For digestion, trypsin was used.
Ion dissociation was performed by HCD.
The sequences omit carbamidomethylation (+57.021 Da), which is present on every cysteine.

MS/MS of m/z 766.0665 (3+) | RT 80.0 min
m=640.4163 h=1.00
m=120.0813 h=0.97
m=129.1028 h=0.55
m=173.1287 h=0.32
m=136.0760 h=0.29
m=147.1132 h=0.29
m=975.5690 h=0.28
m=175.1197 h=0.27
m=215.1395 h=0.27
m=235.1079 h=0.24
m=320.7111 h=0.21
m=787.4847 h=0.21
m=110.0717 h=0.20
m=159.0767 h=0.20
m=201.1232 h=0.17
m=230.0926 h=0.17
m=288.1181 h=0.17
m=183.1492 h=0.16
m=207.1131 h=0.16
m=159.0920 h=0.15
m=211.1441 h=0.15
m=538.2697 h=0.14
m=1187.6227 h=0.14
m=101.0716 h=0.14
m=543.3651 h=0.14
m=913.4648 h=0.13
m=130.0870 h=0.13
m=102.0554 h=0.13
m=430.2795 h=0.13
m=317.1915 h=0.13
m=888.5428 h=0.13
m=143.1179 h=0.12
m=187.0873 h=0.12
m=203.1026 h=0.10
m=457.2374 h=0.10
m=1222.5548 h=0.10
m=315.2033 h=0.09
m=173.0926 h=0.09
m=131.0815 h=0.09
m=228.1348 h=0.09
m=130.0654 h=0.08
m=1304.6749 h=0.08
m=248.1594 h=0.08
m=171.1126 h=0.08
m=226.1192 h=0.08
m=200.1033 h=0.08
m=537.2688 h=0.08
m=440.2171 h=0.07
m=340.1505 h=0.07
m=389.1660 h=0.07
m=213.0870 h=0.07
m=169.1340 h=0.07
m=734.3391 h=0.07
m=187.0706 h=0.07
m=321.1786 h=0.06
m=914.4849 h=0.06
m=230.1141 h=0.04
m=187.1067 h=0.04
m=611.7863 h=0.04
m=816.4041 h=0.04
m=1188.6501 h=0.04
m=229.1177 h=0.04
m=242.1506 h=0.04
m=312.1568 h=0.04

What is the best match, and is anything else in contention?
TGETQSLFKDDVSTFPLIAAR
Confidence in the match: secure

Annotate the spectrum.
  101.0716 imm(Q)
  102.0554 imm(E)
  120.0813 imm(F)
  131.0815 a(2)
  159.0767 b(2)
  173.1287 int SL-CO
  175.1197 y(1)
  183.1492 int PL-CO
  187.0706 int GE
  187.1067 int VS
  201.1232 int SL
  211.1441 int PL
  230.1141 int TQ
  288.1181 b(3)
  317.1915 y(3)
  320.7111 y(6)²⁺
  389.1660 b(4)
  430.2795 y(4)
  543.3651 y(5)
  611.7863 b(11)²⁺
  640.4163 y(6)
  787.4847 y(7)
  888.5428 y(8)
  975.5690 y(9)
  1222.5548 b(11)
  1304.6749 y(12)